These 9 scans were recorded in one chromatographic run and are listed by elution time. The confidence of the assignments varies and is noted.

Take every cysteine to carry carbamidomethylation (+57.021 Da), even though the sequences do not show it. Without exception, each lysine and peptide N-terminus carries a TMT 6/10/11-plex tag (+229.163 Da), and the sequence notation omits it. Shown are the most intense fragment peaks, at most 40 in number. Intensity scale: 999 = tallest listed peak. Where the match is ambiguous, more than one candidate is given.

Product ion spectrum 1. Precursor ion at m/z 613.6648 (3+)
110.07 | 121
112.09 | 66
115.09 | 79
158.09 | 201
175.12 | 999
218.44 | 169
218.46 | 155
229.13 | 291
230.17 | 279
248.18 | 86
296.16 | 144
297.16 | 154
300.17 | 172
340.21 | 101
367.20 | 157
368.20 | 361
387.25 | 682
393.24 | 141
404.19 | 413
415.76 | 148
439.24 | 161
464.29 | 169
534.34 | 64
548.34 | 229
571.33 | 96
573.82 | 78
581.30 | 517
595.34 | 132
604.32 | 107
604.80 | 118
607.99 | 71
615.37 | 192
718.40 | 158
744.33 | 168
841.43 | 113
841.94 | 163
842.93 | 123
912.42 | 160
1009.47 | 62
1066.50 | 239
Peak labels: 175.12 (y_1); 404.19 (y_4); 744.33 (y_7); 912.42 (y_9); 1009.47 (y_10); 1066.50 (y_11); 387.25 (b_3 2+); 415.76 (b_4 2+); 464.29 (b_5 2+); 548.34 (b_7 2+); 718.40 (b_10 2+); 158.09 (y_1-NH3); 607.99 (precursor-NH3 3+); 112.09 (Imm-R-NH3); 230.17 (whole tag)
Candidates:
  KADGPPAPQDGGDR | 90%
Mods: only the fixed ones | Share of listed intensity explained: 50% | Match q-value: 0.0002 | Species: Rattus norvegicus

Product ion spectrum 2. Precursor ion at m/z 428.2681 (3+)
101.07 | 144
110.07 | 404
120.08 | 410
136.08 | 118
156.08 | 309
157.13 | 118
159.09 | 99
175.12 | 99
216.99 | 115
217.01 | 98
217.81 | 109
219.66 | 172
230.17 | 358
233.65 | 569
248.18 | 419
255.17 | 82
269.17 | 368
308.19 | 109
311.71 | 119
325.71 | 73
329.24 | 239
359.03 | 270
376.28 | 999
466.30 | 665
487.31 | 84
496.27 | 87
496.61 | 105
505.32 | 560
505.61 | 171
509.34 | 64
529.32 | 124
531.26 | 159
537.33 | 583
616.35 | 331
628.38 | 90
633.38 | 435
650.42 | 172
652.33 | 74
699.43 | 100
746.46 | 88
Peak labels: 376.28 (y_1); 505.32 (y_2); 633.38 (y_3); 746.46 (y_4); 329.24 (b_1); 466.30 (b_2); 233.65 (b_2 2+); 537.33 (b_3); 269.17 (b_3 2+); 650.42 (b_4); 325.71 (b_4 2+); 487.31 (y_2-H2O); 616.35 (y_3-NH3); 308.19 (y_3-H2O 2+); 509.34 (a_3); 101.07 (Imm-Q); 110.07 (Imm-H); 230.17 (whole tag)
Candidates:
  VHALQEK | 99%
Mods: only the fixed ones | Share of listed intensity explained: 64% | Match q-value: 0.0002

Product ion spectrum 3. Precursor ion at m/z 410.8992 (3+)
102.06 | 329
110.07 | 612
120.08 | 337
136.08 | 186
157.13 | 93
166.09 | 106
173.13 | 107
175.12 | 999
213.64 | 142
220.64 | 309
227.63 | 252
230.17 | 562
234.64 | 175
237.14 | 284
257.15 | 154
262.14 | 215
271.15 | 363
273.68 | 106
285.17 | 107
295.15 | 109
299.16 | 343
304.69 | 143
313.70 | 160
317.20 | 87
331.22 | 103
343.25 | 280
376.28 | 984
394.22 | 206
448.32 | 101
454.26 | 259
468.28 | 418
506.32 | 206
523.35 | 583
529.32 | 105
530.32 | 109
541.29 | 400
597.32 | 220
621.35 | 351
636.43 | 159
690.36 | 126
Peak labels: 376.28 (y_1); 317.20 (b_1); 454.26 (b_2); 227.63 (b_2 2+); 541.29 (b_3); 271.15 (b_3 2+); 262.14 (b_3-H2O 2+); 102.06 (Imm-E); 110.07 (Imm-H); 230.17 (whole tag)
Candidates:
  SHSAEGGK | 75%

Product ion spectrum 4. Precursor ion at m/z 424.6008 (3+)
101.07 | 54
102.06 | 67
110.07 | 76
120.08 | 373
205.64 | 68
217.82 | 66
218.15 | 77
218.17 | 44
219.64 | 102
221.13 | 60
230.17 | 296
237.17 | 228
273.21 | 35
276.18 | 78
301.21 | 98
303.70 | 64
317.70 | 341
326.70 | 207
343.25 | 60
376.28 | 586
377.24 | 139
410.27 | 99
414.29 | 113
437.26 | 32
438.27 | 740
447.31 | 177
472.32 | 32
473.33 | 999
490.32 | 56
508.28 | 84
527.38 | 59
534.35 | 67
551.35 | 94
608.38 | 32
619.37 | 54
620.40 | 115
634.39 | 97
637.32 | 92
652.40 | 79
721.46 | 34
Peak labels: 376.28 (y_1); 473.33 (y_2); 237.17 (y_2 2+); 620.40 (y_3); 301.21 (b_1); 438.27 (b_2); 219.64 (b_2 2+); 551.35 (b_3); 276.18 (b_3 2+); 652.40 (b_4); 326.70 (b_4 2+); 634.39 (b_4-H2O); 317.70 (b_4-H2O 2+); 273.21 (a_1); 410.27 (a_2); 110.07 (Imm-H); 120.08 (Imm-F); 230.17 (whole tag)
Candidates:
  AHLTFPK | 99%
Mods: only the fixed ones | Share of listed intensity explained: 75% | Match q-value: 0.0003

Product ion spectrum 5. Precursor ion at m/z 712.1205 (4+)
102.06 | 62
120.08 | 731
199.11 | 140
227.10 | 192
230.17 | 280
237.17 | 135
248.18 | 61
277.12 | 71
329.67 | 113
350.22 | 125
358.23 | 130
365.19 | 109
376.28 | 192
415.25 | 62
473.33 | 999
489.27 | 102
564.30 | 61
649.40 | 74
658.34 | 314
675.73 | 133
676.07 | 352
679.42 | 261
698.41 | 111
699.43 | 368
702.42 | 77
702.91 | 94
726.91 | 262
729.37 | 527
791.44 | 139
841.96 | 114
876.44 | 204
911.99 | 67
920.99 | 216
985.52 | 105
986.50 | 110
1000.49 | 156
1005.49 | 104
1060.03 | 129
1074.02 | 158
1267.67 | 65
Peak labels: 376.28 (y_1); 473.33 (y_2); 237.17 (y_2 2+); 699.43 (y_4); 350.22 (y_4 2+); 698.41 (y_10 2+); 726.91 (y_11 2+); 791.44 (y_12 2+); 841.96 (y_13 2+); 920.99 (y_15 2+); 985.52 (y_16 2+); 415.25 (b_2); 658.34 (b_4); 729.37 (b_5); 876.44 (b_6); 1005.49 (b_7); 1000.49 (b_17 2+); 1074.02 (b_18 2+); 911.99 (y_15-H2O 2+); 199.11 (internal PE-CO); 227.10 (internal PE); 277.12 (internal FE); 102.06 (Imm-E); 120.08 (Imm-F); 230.17 (whole tag)
Candidates:
  GQQDAFEGTTEGPRPQAFPEPK | 99%
Mods: only the fixed ones | Share of listed intensity explained: 76% | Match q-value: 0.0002 | Species: Rattus norvegicus

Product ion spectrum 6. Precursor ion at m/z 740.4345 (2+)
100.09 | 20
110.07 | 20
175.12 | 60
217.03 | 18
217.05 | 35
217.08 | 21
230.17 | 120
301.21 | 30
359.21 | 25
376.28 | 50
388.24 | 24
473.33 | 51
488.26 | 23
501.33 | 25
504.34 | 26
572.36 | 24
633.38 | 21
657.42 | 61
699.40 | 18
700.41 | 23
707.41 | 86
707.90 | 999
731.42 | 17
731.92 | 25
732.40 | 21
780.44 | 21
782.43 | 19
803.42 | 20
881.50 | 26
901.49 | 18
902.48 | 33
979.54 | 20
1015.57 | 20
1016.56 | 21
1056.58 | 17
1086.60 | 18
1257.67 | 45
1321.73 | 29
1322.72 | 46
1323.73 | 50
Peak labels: 376.28 (y_1); 504.34 (y_2); 633.38 (y_3); 780.44 (y_4); 979.54 (y_6); 301.21 (b_1); 388.24 (b_2); 501.33 (b_3); 572.36 (b_4); 700.41 (b_5); 473.33 (a_3); 731.42 (precursor-H2O 2+); 731.92 (precursor-NH3 2+); 230.17 (whole tag)
Candidates:
  ASLAQFEQK | 99%
Mods: only the fixed ones | Share of listed intensity explained: 21% | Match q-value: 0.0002 | Species: Rattus norvegicus

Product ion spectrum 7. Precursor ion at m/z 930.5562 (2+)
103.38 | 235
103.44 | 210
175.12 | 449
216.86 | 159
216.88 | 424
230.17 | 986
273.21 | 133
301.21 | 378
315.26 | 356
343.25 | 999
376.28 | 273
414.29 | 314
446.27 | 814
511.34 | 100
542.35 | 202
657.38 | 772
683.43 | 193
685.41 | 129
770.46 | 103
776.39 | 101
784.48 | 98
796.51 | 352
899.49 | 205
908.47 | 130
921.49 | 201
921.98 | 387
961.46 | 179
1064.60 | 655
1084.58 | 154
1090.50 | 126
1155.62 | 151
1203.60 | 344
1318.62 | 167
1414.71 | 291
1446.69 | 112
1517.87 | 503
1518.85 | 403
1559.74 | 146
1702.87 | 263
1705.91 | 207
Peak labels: 376.28 (y_1); 1064.60 (y_7); 1517.87 (y_12); 343.25 (b_1); 511.34 (b_3); 683.43 (b_5); 796.51 (b_6); 315.26 (a_1); 230.17 (whole tag)
Candidates:
  LPATALPTQQYAK | 90%
Mods: only the fixed ones | Share of listed intensity explained: 36% | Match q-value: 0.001
Another precursor seems to contribute: ALQDLENAASGDATVR/2 at m/z 930.49, with 175.12 (y_1); 414.29 (b_2); 446.27 (y_4); 542.35 (b_3); 657.38 (b_4); 770.46 (b_5); 776.39 (y_8); 1084.58 (b_8); 1155.62 (b_9); 1203.60 (y_12); 1318.62 (y_13); 1414.71 (b_12); 1446.69 (y_14)

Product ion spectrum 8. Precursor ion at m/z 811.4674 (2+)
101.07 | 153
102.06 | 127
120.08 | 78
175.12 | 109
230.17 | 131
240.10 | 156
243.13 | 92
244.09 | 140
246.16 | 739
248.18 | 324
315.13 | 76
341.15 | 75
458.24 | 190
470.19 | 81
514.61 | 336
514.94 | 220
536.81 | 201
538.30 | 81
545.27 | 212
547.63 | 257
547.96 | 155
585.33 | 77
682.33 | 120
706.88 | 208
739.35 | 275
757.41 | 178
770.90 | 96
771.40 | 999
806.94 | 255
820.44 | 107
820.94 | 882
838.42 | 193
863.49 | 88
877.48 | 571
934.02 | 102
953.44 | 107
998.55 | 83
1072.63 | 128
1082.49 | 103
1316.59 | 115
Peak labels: 102.06 (Imm-E); 230.17 (whole tag)
Candidates:
  ELSDLVSICK | 60%
  MEKARMLER | 5%

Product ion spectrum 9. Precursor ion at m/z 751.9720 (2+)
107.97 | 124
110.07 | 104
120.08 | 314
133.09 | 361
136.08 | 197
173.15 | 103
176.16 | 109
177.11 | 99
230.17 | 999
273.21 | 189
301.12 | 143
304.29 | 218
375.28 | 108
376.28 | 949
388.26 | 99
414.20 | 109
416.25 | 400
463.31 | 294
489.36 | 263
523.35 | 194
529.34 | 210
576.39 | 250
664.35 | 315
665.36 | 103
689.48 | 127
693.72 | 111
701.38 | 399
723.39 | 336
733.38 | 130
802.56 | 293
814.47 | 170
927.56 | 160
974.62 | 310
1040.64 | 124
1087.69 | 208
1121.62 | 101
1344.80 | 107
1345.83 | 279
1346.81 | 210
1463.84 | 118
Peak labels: 376.28 (y_1); 463.31 (y_2); 576.39 (y_3); 689.48 (y_4); 802.56 (y_5); 974.62 (y_7); 1087.69 (y_8); 416.25 (b_1); 529.34 (b_2); 701.38 (b_4); 814.47 (b_5); 927.56 (b_6); 1040.64 (b_7); 388.26 (a_1); 230.17 (whole tag)
Candidates:
  WLGDLILSK | 99%
Mods: only the fixed ones | Share of listed intensity explained: 53% | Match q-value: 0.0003 | Species: Rattus norvegicus

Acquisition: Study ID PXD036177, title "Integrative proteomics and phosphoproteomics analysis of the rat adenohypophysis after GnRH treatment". Sample species: Rattus norvegicus. Conditions of this sample: material: adenohypophysis; multiplexed conditions: negative control and GnRH (gonadorelin) treated. The proteins had been digested by trypsin. MS2 spectra: HCD, acquired on Q Exactive HF.